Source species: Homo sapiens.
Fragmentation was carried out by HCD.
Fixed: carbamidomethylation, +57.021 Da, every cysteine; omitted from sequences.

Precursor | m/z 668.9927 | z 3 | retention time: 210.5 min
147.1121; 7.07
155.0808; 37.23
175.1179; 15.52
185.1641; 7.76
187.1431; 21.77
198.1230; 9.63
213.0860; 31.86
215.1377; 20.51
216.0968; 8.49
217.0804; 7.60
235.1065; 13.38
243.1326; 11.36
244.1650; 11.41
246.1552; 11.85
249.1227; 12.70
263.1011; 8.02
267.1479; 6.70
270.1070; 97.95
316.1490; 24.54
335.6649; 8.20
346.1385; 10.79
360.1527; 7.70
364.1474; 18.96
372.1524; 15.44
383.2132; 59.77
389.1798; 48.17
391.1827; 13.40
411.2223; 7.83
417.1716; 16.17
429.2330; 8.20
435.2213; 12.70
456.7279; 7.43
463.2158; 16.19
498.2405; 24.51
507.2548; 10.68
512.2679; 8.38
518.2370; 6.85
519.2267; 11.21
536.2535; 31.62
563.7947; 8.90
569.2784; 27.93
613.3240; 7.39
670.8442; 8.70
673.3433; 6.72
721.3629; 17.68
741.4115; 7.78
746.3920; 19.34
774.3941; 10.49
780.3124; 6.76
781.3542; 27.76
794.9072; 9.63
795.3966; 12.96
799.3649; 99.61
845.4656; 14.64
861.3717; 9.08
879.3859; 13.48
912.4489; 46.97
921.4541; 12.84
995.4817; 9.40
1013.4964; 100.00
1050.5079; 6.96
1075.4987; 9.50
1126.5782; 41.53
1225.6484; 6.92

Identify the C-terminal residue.
R, arginine.

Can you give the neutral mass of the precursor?
First m/z − 1.00728, then × 3: 2003.956 Da.

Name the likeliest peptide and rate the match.
GPDFFTDVITIETADHAR (confidence 99%)

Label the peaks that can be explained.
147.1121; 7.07 unassigned
155.0808; 37.23 b2
175.1179; 15.52 y1
185.1641; 7.76 unassigned
187.1431; 21.77 IT-CO internal
198.1230; 9.63 unassigned
213.0860; 31.86 PD internal
215.1377; 20.51 IT internal
216.0968; 8.49 unassigned
217.0804; 7.60 TD internal
235.1065; 13.38 DF-CO internal
243.1326; 11.36 IE internal
244.1650; 11.41 unassigned
246.1552; 11.85 y2
249.1227; 12.70 FT internal
263.1011; 8.02 DF internal
267.1479; 6.70 unassigned
270.1070; 97.95 b3
316.1490; 24.54 TDV internal
335.6649; 8.20 y6++
346.1385; 10.79 FTD-H2O internal
360.1527; 7.70 PDF internal
364.1474; 18.96 FTD internal
372.1524; 15.44 unassigned
383.2132; 59.77 y3
389.1798; 48.17 a4
391.1827; 13.40 y7-H2O++
411.2223; 7.83 unassigned
417.1716; 16.17 b4
429.2330; 8.20 TDVI internal
435.2213; 12.70 unassigned
456.7279; 7.43 y8++
463.2158; 16.19 FTDV internal
498.2405; 24.51 y4
507.2548; 10.68 y9++
512.2679; 8.38 unassigned
518.2370; 6.85 unassigned
519.2267; 11.21 unassigned
536.2535; 31.62 unassigned
563.7947; 8.90 y10++
569.2784; 27.93 y5
613.3240; 7.39 y11++
670.8442; 8.70 y12++
673.3433; 6.72 unassigned
721.3629; 17.68 y13++
741.4115; 7.78 unassigned
746.3920; 19.34 unassigned
774.3941; 10.49 unassigned
780.3124; 6.76 b7
781.3542; 27.76 y7-H2O
794.9072; 9.63 unassigned
795.3966; 12.96 unassigned
799.3649; 99.61 y7
845.4656; 14.64 unassigned
861.3717; 9.08 b8-H2O
879.3859; 13.48 b8
912.4489; 46.97 y8
921.4541; 12.84 unassigned
995.4817; 9.40 y9-H2O
1013.4964; 100.00 y9
1050.5079; 6.96 unassigned
1075.4987; 9.50 b10-H2O
1126.5782; 41.53 y10
1225.6484; 6.92 y11

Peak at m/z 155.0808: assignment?
At m/z 155.0808: b2, corresponding to the first 2 residues (GP), charge 1+.

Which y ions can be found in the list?
y1, y2, y3, y4, y5, y6, y7, y8, y9, y10, y11, y12 and y13.